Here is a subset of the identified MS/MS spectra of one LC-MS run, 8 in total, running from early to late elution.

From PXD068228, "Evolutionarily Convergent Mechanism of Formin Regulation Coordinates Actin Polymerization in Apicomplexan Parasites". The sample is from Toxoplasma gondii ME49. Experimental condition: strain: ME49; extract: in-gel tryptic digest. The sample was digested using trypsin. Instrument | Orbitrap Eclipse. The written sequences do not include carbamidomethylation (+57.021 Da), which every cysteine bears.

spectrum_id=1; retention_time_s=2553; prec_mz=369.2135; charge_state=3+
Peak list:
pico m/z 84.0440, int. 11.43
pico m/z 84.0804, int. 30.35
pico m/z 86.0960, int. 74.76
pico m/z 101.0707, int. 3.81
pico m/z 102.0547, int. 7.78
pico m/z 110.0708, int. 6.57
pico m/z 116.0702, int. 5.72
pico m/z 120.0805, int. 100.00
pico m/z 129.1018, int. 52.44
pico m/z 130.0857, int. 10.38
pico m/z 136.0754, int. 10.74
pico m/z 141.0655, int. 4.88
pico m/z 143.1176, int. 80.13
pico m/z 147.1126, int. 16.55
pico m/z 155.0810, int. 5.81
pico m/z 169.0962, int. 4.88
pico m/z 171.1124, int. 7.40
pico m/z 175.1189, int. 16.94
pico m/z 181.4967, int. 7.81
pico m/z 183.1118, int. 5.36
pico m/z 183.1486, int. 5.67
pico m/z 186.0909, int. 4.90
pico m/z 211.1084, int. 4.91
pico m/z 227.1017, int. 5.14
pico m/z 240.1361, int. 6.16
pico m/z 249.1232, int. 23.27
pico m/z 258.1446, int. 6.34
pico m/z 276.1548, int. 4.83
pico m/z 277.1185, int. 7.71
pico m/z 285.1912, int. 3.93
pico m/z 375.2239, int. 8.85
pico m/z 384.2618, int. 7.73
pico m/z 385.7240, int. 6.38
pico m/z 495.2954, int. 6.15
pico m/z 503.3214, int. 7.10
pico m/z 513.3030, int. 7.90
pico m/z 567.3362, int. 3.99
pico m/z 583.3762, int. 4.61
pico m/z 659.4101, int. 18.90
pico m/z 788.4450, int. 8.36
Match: GLFEGVKVEK
Confidence: 0.99
Lower-ranked matches: none close
Formula: C51H84N12O15 | Taxon: Toxoplasma gondii | Measured neutral mass: 1104.619 Da
Ions assigned:
ion	m/z
y1	147.1126
y2	276.1548
y3	375.2239
y4	503.3214
y6	659.4101
y7	788.4450
b2	171.1124
y1-H2O	129.1018
y1-NH3	130.0857
y2-H2O	258.1446
y7-H2O(2+)	385.7240
a2	143.1176
int. FE-CO	249.1232
int. FE	277.1185
int. GVK	285.1912
int. GVKV	384.2618
imm(E-H2O)	84.0440
imm(K-NH3)	84.0804
imm(L/I)	86.0960
imm(E)	102.0547
imm(F)	120.0805

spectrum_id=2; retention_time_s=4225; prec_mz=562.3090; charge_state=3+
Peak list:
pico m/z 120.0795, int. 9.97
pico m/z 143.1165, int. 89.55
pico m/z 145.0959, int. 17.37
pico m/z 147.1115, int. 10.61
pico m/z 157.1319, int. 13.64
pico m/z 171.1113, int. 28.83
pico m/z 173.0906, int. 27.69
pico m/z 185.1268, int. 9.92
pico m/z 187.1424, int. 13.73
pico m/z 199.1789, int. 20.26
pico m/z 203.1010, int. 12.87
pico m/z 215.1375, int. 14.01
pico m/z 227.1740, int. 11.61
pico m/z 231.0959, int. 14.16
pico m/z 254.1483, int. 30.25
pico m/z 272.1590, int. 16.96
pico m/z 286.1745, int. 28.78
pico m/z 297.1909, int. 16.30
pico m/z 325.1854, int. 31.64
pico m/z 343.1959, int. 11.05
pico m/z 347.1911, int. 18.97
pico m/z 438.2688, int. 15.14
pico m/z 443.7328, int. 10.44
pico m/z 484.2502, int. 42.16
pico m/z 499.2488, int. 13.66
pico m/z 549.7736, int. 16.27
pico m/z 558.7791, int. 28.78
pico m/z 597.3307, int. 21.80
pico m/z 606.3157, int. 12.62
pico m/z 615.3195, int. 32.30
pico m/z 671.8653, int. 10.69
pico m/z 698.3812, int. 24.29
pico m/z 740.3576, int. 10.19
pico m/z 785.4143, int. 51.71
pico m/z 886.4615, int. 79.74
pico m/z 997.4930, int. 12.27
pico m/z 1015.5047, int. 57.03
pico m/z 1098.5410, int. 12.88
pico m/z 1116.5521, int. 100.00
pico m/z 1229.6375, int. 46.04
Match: GLTAILTETSTLHAEK
Confidence: 0.99
Lower-ranked matches: none close
Formula: C73H125N19O26 | Taxon: Toxoplasma gondii | Measured neutral mass: 1683.905 Da
Ions assigned:
ion	m/z
y1	147.1115
y3	347.1911
y4	484.2502
y5	597.3307
y6	698.3812
y7	785.4143
y8	886.4615
y8(2+)	443.7328
y9	1015.5047
y10	1116.5521
y10(2+)	558.7791
y11	1229.6375
y11(2+)	615.3195
y12(2+)	671.8653
b2	171.1113
b3	272.1590
b4	343.1959
y9-H2O	997.4930
y9-H2O(2+)	499.2488
y10-H2O	1098.5410
y10-H2O(2+)	549.7736
y11-H2O(2+)	606.3157
b3-H2O	254.1483
b4-H2O	325.1854
b5-H2O	438.2688
a2	143.1165
int. TA-CO	145.0959
int. AI-CO	157.1319
int. TA	173.0906
int. AI	185.1268
int. LT-CO	187.1424
int. IL-CO	199.1789
int. TE-CO	203.1010
int. LT	215.1375
int. IL	227.1740
int. TE	231.0959
int. LTA	286.1745

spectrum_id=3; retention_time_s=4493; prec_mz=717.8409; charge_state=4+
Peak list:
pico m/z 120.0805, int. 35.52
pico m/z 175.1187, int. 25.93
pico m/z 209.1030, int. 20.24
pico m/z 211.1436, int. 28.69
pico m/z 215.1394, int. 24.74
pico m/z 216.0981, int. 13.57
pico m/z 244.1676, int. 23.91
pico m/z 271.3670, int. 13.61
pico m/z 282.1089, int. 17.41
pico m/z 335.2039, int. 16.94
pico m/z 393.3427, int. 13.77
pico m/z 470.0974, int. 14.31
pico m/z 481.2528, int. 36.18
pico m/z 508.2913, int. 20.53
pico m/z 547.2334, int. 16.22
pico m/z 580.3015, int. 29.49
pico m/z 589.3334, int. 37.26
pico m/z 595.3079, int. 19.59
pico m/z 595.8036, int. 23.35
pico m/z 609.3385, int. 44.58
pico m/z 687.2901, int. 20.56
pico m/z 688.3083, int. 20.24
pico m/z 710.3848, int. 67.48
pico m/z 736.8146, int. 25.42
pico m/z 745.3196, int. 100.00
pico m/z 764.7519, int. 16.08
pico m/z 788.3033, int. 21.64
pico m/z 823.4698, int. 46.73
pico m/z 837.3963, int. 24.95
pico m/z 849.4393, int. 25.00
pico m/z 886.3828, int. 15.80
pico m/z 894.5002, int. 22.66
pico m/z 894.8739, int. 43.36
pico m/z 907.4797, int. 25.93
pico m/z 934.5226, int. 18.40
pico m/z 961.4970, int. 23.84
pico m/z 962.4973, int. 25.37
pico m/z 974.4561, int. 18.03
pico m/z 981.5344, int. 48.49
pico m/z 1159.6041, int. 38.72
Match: HAHEPDVHMYTGNPSDVSALTTFVSR
Confidence: 0.90
Lower-ranked matches: none close
Formula: C124H186N36O41S | Taxon: Toxoplasma gondii | Measured neutral mass: 2867.334 Da
Ions assigned:
ion	m/z
y1	175.1187
y4	508.2913
y5	609.3385
y6	710.3848
y7	823.4698
y8	894.5002
y9	981.5344
b2	209.1030
b6	687.2901
b12(2+)	688.3083
b13(2+)	745.3196
b16(2+)	894.8739
b13-NH3(2+)	736.8146
int. LT	215.1394
imm(F)	120.0805

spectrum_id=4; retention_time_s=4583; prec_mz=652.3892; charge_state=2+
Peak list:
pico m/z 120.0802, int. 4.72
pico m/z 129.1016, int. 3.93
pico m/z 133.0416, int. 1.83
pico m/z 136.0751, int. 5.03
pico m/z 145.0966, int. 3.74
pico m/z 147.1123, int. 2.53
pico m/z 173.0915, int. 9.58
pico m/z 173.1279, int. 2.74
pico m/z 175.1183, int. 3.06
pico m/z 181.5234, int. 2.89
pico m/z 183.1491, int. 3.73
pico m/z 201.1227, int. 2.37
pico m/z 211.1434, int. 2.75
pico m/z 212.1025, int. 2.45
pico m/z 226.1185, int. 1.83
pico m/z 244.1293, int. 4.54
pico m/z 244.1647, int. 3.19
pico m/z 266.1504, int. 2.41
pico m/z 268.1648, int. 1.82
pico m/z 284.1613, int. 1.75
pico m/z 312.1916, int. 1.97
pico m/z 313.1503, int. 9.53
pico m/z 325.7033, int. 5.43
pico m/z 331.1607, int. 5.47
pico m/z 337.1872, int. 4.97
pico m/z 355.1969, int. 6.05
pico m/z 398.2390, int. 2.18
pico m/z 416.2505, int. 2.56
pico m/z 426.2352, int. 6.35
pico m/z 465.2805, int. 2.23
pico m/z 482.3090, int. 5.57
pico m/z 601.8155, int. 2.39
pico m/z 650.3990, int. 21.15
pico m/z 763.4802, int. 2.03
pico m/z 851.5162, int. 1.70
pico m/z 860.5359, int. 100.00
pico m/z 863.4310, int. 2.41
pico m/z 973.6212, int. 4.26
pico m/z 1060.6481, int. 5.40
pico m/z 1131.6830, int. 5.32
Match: TAASLPLPAPPIR
Confidence: 0.99
Lower-ranked matches: none close
Formula: C60H102N16O16 | Taxon: Toxoplasma gondii | Measured neutral mass: 1302.764 Da
Ions assigned:
ion	m/z
y1	175.1183
y4	482.3090
y6	650.3990
y6(2+)	325.7033
y7	763.4802
y8	860.5359
y9	973.6212
y10	1060.6481
y11	1131.6830
b2	173.0915
b3	244.1293
b4	331.1607
y4-NH3	465.2805
b3-H2O	226.1185
b4-H2O	313.1503
b5-H2O	426.2352
a2	145.0966
int. SL-CO	173.1279
int. LP-CO	183.1491
int. SL	201.1227
int. LP	211.1434
int. PAP	266.1504

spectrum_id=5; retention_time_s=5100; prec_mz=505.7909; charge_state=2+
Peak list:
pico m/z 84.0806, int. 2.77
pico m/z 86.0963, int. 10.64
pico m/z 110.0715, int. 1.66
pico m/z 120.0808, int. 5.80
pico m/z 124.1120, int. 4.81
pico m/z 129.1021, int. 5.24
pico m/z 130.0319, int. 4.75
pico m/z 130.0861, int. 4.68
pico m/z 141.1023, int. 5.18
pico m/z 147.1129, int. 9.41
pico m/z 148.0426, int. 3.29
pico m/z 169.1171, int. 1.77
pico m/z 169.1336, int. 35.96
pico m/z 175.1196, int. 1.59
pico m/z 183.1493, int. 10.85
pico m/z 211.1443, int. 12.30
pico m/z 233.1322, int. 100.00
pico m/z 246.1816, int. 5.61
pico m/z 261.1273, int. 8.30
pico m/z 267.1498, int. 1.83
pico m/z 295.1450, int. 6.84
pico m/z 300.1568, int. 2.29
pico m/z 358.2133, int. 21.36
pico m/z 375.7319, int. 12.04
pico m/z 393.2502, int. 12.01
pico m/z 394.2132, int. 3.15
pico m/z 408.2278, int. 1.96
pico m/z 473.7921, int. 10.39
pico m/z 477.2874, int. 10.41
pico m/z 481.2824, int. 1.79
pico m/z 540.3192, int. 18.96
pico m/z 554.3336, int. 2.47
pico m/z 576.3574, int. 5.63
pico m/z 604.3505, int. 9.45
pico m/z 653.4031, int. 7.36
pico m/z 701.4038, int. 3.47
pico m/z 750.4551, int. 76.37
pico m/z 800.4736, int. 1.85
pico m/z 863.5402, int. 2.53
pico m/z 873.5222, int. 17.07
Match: M(ox)LPIFFVK
Confidence: 0.99
Lower-ranked matches: none close
Formula: C51H79N9O10S | Taxon: Toxoplasma gondii | Measured neutral mass: 1009.567 Da
Ions assigned:
ion	m/z
y1	147.1129
y2	246.1816
y3	393.2502
y4	540.3192
y5	653.4031
y6	750.4551
y6(2+)	375.7319
y7	863.5402
b2	261.1273
y1-H2O	129.1021
y1-NH3	130.0861
b5-CH4SO	554.3336
b6-CH4SO	701.4038
b7-CH4SO	800.4736
a2	233.1322
prec-CH4SO(2+)	473.7921
int. LP-CO	183.1493
int. LP	211.1443
int. FF-CO	267.1498
int. FF	295.1450
int. PIF	358.2133
int. FFV	394.2132
int. IFF	408.2278
int. PIFFV	604.3505
imm(K-NH3)	84.0806
imm(L/I)	86.0963
imm(F)	120.0808

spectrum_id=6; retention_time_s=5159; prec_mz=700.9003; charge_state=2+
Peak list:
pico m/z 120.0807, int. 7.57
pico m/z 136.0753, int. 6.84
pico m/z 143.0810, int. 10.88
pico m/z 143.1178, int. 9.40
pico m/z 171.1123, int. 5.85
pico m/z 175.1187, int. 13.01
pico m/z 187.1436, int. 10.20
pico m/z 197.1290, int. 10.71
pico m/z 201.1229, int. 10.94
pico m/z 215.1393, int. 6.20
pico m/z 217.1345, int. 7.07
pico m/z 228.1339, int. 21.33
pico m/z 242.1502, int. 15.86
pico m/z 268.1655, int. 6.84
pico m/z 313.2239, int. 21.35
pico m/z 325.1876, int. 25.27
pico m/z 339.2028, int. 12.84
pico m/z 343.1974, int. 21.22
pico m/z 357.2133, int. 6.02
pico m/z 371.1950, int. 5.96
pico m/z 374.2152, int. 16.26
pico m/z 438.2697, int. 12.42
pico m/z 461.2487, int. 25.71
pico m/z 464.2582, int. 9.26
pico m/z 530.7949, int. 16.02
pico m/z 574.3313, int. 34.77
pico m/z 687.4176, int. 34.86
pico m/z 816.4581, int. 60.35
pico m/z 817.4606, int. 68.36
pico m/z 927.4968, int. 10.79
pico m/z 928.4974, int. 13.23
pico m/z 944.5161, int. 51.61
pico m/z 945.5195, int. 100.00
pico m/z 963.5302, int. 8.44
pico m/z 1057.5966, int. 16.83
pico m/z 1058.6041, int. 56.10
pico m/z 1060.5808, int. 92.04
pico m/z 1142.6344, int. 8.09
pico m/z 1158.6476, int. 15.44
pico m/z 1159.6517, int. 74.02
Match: LGGIPFGAIAVETR
Confidence: 0.90
Lower-ranked matches: none close
Formula: C64H105N17O18 | Taxon: Toxoplasma gondii | Measured neutral mass: 1399.786 Da
Ions assigned:
ion	m/z
y1	175.1187
y8	816.4581
y9	963.5302
y10	1060.5808
y10(2+)	530.7949
b2	171.1123
b3	228.1339
b5	438.2697
y9-H2O	945.5195
a2	143.1178
int. GIP	268.1655
int. GGIP	325.1876
imm(F)	120.0807
Probable second peptide in the scan: AAVTLQEIISGAAR, charge 2, m/z 700.40; its peaks: b2 143.0810, b3 242.1502, b4 343.1974, y4 374.2152, y5 461.2487, y6 574.3313, y7 687.4176, y9 944.5161, y10 1057.5966, y11 1158.6476

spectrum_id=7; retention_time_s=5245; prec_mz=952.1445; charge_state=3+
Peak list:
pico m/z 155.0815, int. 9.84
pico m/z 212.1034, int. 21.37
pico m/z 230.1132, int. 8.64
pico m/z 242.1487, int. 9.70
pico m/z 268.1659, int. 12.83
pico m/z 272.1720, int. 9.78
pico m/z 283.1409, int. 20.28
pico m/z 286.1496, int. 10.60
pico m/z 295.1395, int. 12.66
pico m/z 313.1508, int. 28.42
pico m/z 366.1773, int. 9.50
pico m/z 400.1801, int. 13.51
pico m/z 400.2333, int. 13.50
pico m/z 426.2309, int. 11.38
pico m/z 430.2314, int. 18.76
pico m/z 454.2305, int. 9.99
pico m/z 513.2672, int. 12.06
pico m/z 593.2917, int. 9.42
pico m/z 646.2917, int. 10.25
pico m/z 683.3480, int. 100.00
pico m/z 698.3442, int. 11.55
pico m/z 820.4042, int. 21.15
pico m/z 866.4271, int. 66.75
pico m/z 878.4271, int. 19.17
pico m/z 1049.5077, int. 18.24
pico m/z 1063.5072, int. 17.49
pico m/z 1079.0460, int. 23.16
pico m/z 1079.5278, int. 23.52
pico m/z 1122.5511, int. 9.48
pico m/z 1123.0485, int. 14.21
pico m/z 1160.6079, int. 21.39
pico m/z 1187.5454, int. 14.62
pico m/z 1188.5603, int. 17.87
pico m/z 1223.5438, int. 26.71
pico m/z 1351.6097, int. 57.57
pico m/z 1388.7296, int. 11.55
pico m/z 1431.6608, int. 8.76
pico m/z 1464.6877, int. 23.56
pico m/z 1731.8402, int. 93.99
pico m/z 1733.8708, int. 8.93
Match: NPGQTLSPSQIPGLLQCGWHPGEGAPR
Confidence: 0.90
Lower-ranked matches: none close
Formula: C124H192N38O38S | Taxon: Toxoplasma gondii | Measured neutral mass: 2853.412 Da
Ions assigned:
ion	m/z
y2	272.1720
y4	400.2333
y7	683.3480
y8	820.4042
y10	1063.5072
y11	1223.5438
y12	1351.6097
y13	1464.6877
y16	1731.8402
y16(2+)	866.4271
y20(2+)	1079.0460
y21(2+)	1122.5511
b2	212.1034
b7	698.3442
int. PG	155.0815
int. QT	230.1132
int. QI	242.1487
int. IPG	268.1659
int. PGQ	283.1409
int. PSQ-H2O	295.1395
int. PSQ	313.1508
int. SPSQ	400.1801
int. QTLS	430.2314
y21(2+)+i	1123.0485

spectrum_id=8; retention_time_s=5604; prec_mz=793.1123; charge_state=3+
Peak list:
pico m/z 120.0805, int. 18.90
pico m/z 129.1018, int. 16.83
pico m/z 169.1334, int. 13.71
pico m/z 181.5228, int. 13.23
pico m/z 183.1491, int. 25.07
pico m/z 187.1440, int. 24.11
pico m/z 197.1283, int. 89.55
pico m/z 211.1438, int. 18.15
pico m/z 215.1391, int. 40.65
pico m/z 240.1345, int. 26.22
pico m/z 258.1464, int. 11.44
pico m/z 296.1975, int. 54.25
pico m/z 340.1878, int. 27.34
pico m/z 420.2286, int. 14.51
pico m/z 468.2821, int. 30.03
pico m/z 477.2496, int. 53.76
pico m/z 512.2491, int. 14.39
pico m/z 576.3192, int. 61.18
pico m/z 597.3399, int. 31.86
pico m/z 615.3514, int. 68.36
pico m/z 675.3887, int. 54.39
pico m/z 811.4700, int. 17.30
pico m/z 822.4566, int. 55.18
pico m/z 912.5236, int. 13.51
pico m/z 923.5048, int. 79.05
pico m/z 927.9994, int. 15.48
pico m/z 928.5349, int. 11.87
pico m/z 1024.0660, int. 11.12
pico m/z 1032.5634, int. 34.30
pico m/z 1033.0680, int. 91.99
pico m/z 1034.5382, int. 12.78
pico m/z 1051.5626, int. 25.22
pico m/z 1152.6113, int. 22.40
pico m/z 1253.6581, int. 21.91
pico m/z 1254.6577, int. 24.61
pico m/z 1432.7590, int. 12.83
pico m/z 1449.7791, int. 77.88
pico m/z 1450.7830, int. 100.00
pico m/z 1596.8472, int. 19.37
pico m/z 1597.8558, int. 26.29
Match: LTVPIEKFPVTTQTFVVGCIK
Confidence: 0.99
Lower-ranked matches: none close
Formula: C111H181N25O30S | Measured neutral mass: 2376.315 Da
Ions assigned:
ion	m/z
y3	420.2286
y4	477.2496
y5	576.3192
y6	675.3887
y7	822.4566
y8	923.5048
y9	1051.5626
y10	1152.6113
y11	1253.6581
y13	1449.7791
y14	1596.8472
y18(2+)	1032.5634
b2	215.1391
y1-H2O	129.1018
y9-NH3	1034.5382
y13-NH3	1432.7590
b2-H2O	197.1283
b3-H2O	296.1975
a2	187.1440
int. PI-CO	183.1491
int. PI	211.1438
int. EK-H2O	240.1345
int. EK	258.1464
int. PIE	340.1878
int. PIEK	468.2821
int. PIEKF	615.3514
imm(F)	120.0805
y11+i	1254.6577
y13+i	1450.7830
y14+i	1597.8558